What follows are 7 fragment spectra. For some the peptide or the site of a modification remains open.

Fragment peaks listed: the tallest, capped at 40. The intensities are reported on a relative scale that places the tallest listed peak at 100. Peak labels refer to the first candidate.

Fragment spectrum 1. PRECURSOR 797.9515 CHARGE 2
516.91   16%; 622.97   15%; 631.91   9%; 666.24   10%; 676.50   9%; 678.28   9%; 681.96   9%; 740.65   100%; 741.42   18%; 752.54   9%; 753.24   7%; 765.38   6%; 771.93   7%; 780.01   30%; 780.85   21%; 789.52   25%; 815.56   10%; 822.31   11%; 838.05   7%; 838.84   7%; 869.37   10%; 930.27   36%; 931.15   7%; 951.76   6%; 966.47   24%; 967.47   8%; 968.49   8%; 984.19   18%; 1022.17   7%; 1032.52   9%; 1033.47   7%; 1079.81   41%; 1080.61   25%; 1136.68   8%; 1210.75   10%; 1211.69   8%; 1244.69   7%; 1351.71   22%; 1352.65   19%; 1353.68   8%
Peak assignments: 1210.75 = y11; 740.65 = y13(2+) +LR; 678.28 = b6; 1351.71 = b12; 676.50 = b12(2+); 1211.69 = y11 13C; 1352.65 = b12 13C
Best match: DLRPPVQPYTLAPK, probability 90%
Bonds covered: 4 of 13
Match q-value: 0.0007

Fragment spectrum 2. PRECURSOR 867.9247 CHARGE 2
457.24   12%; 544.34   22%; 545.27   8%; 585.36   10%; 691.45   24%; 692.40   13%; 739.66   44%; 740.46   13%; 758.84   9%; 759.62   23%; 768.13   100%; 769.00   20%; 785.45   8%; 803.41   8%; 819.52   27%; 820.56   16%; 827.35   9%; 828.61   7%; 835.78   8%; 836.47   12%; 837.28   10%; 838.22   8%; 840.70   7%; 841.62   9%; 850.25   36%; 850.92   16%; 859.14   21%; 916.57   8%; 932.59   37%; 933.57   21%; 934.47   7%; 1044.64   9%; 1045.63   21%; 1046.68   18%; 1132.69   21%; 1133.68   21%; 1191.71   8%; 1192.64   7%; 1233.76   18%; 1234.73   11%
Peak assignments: 457.24 = y3 +FYK; 544.34 = y4 +S; 691.45 = y5 +F; 819.52 = y6 +Q; 932.59 = y7 +L; 1045.63 = y8 +I; 1132.69 = y9 +S; 1233.76 = y10 +T; 739.66 = y12(2+) +PM(+15.99); 768.13 = y13(2+) +G; 803.41 = b8; 916.57 = b9 +L; 1044.64 = b10 +Q; 1191.71 = b11 +F; 585.36 = b6-18; 785.45 = b8-18; 859.14 = precursor-18(2+); 545.27 = y4 13C; 692.40 = y5 13C; 820.56 = y6 13C; 933.57 = y7 13C; 1192.64 = b11 13C; 1234.73 = y10 13C
Best match: AEGPM(+15.99)TSILQFSFYK, probability 99%
Bonds covered: 10 of 14
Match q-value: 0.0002

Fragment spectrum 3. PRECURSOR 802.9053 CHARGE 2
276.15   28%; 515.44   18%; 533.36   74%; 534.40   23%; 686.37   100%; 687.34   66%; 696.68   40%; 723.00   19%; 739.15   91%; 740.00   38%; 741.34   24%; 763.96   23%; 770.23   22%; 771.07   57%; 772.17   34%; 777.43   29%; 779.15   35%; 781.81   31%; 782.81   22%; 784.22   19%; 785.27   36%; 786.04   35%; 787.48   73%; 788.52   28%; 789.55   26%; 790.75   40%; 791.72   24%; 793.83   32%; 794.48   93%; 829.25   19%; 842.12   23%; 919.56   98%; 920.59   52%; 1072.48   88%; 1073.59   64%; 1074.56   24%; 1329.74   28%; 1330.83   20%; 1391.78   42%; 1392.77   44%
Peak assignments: 276.15 = y2 +TR; 533.36 = y4 +KE; 919.56 = y8; 1391.78 = y12; 696.68 = y12(2+); 686.37 = b6; 1072.48 = b10; 1329.74 = b12 +KE; 515.44 = y4-18; 793.83 = precursor-18(2+); 534.40 = y4 13C; 920.59 = y8 13C; 1073.59 = b10 13C; 1330.83 = b12 13C; 1392.77 = y12 13C
Best match: GRPPYDLASDKETR, probability 90%
Bonds covered: 4 of 13
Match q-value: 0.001

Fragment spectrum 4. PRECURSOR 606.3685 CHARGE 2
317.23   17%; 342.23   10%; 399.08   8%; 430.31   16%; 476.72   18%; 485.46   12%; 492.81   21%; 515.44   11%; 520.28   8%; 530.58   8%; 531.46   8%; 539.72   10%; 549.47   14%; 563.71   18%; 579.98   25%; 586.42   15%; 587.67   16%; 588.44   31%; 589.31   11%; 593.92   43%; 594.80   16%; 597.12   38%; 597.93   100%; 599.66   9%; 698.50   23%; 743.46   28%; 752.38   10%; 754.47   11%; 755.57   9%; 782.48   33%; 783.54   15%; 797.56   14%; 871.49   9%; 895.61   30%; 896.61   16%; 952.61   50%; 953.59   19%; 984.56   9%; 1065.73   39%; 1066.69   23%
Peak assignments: 317.23 = y3 +GIK; 430.31 = y4 +I; 586.42 = b5; 782.48 = b7 +PV; 895.61 = b8 +I; 952.61 = b9 +G; 1065.73 = b10 +I; 754.47 = a7; 342.23 = y7(2+) or b6(2+); 597.12 = precursor-18(2+); 783.54 = b7 13C; 896.61 = b8 13C; 953.59 = b9 13C; 1066.69 = b10 13C
Best match: RMQLGPVIGIK, probability 80%; alternatively RMQLGPVLGIK, probability 15%

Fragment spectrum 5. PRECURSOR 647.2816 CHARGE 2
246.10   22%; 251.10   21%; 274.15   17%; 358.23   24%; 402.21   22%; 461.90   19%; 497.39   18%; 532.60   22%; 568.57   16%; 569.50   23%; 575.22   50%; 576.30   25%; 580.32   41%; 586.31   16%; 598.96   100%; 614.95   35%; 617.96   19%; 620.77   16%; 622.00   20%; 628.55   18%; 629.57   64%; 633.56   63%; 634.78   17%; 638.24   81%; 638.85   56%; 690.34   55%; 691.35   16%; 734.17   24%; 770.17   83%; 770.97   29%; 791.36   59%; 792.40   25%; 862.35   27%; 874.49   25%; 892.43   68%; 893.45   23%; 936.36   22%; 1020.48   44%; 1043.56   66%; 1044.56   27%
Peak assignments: 358.23 = y3 +PNK; 690.34 = y6 +GC(+57.02)D; 791.36 = y7 +T; 892.43 = y8 +T; 1020.48 = y9 +Q; 274.15 = b2 +C(+57.02)L; 402.21 = b3 +Q; 936.36 = b8; 874.49 = y8-18; 586.31 = b5-18; 246.10 = a2; 638.24 = precursor-18(2+); 691.35 = y6 13C; 792.40 = y7 13C; 893.45 = y8 13C
Best match: C(+57.02)LQTTGC(+57.02)DPNK, probability 99%
Bonds covered: 5 of 10
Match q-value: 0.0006

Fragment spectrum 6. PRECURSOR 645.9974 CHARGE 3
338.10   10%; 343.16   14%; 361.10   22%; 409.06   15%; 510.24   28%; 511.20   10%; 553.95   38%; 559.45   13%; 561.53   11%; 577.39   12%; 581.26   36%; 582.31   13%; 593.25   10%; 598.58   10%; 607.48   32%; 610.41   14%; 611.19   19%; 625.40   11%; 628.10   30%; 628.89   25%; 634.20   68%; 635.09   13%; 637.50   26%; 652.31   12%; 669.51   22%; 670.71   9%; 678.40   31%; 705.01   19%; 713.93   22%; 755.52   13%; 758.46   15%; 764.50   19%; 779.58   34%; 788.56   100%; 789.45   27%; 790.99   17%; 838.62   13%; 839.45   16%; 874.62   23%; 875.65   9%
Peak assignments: 338.10 = y2 +YR; 409.06 = y3 +A; 510.24 = y4 +T; 581.26 = y5 +A; 652.31 = y6 +A; 788.56 = y15(2+); 874.62 = y17(2+) +AT; 361.10 = b4; 607.48 = b12(2+); 678.40 = b14(2+) +AA; 713.93 = b15(2+) +A; 764.50 = b16(2+) +T; 343.16 = b4-18; 755.52 = b16-18(2+); 511.20 = y4 13C; 582.31 = y5 13C
Best match: TSATPTNKPSLDAAATAYR, probability 99%
Bonds covered: 8 of 18
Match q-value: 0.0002

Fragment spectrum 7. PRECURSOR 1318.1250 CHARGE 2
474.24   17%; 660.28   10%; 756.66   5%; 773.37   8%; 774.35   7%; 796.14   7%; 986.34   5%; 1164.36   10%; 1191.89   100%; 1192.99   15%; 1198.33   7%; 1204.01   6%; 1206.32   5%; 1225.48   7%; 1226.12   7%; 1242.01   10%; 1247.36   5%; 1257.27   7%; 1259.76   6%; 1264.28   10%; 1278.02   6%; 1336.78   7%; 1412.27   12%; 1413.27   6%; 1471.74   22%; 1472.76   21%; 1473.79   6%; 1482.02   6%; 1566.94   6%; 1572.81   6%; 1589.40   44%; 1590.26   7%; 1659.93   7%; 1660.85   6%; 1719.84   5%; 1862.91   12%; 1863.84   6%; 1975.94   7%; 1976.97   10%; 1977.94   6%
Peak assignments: 474.24 = y4; 660.28 = y6 +SV; 773.37 = y7 +I; 1471.74 = y14; 1572.81 = y15 +T; 1659.93 = y16 +S; 1225.48 = y24(2+); 1164.36 = b12; 1862.91 = b19; 1975.94 = b20 +I; 1472.76 = y14 13C; 1660.85 = y16 13C; 1863.84 = b19 13C
Best match: GQPVYSAASDSTPC(+57.02)GGDLVISVPSDR, probability 90%
Bonds covered: 7 of 25
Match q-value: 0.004

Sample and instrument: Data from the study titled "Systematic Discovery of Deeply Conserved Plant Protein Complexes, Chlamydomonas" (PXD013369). Source species: Chlamydomonas reinhardtii. Peptides were produced with trypsin as the protease. Fragment masses are of low resolution, good to about 0.5 m/z.